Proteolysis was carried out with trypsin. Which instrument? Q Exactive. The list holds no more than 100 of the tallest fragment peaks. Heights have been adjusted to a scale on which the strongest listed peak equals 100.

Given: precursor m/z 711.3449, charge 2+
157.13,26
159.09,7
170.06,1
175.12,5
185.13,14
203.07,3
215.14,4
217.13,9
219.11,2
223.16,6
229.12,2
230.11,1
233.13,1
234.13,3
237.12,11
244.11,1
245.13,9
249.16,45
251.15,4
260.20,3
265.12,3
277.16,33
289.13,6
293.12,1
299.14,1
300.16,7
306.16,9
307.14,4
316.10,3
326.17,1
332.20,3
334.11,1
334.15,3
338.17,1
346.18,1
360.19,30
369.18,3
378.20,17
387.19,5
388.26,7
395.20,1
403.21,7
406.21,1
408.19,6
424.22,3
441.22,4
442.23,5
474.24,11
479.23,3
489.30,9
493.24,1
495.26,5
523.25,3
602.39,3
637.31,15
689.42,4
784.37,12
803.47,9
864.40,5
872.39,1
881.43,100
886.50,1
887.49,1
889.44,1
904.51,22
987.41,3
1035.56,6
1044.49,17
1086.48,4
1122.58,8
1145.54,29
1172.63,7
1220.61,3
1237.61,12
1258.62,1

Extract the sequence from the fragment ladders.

A neutral mass of 1420.675 Da follows from the precursor at m/z 711.3449 with charge 2+.

With water plus a proton (19.018) as the starting point, the y ladder from the C-terminus reads:
y1 175.12: +156.10 = R
y3 346.18: +171.06 = maybe G + N; order not shown
y4 403.21: +57.03 = G
y5 474.24: +71.03 = A
y6 637.31: +163.07 = Y
y7 784.37: +147.06 = F
y8 881.43: +97.06 = P
y9 1044.49: +163.06 = Y
y10 1145.54: +101.05 = T
y11 1258.62: +113.08 = L/I
Step from the final y ion to the whole peptide (MH+): 163.06 = Y

b series (read from the N-terminus; start 1.007, a proton):
b2 277.16: +276.15 = maybe L/I + Y; order not shown
b3 378.20: +101.04 = T

These steps get as far as YLTYPFYAG{171.06}R, leaving the gaps open. L = Leu or Ile.

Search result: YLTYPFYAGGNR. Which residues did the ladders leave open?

Gap 171.06 -> GN (171.064)
Whole peptide: calculated 1420.678 Da, measured 1420.675.

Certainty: very high
Explained peaks:
- y1, 175.12
- y3, 346.18
- y4, 403.21
- y5, 474.24
- y6, 637.31
- y7, 784.37
- y8, 881.43
- y8++, 441.22
- y9, 1044.49
- y10, 1145.54
- y11, 1258.62
- b2, 277.16
- b3, 378.20
- y8-NH3, 864.40
- b3-H2O, 360.19
- b4-H2O, 523.25
- a2, 249.16
- int LT, 215.14
- int PF-CO, 217.13
- int TY-CO, 237.12
- int PF, 245.13
- int TY, 265.12
- int YPF, 408.19
- int PFYA, 479.23
Likely also present: ALDAM[Oxidation]TNSITGALK, charge 2, m/z 711.37; its peaks: b2 185.13, y2 260.20, b3 300.16, y4 388.26, y5 489.30, y6 602.39, y7 689.42, y8 803.47, y9 904.51, y11 1122.58, y12 1237.61